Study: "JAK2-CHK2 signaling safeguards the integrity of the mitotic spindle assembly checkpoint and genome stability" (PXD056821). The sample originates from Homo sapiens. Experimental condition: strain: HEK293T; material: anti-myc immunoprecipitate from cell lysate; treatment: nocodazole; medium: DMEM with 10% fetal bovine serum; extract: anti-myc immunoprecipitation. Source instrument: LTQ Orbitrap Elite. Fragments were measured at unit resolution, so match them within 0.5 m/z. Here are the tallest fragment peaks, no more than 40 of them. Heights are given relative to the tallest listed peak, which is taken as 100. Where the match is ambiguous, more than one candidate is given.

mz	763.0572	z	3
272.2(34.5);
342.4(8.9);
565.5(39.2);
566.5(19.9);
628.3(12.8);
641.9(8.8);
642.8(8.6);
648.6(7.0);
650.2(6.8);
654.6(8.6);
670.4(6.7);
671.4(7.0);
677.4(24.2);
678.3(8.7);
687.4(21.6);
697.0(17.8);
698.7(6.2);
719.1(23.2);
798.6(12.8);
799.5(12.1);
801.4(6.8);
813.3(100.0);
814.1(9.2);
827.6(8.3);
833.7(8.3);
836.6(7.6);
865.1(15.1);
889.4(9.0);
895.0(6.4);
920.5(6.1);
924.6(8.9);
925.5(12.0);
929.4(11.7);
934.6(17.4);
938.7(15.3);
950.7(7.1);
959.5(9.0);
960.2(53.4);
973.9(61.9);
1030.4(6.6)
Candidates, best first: {"DLLAEQQPHHLATAVPLT[Phospho]PR": "98%"}
Elemental formula: C98H160N29O32P
Monoisotopic mass: 2286.1522 Da
Error: -1.1 ppm
From protein: Endonuclease/exonuclease/phosphatase family domain-containing protein 1 (EEPD1, Q7L9B9)
Organism: Homo sapiens
Identified fragments:
833.7 → y7
934.6 → y8
628.3 → y11²⁺
697.0 → y12²⁺
973.9 → y17²⁺
1030.4 → y18²⁺
687.4 → y18³⁺
342.4 → b3
670.4 → b6
798.6 → b7
641.9 → b11²⁺
677.4 → b12²⁺
813.3 → b15²⁺
565.5 → y5-H3PO4
836.6 → y8-H3PO4
889.4 → y16-H3PO4²⁺
929.4 → y16-H2O²⁺
719.1 → b13-H2O²⁺ or y19-H2O³⁺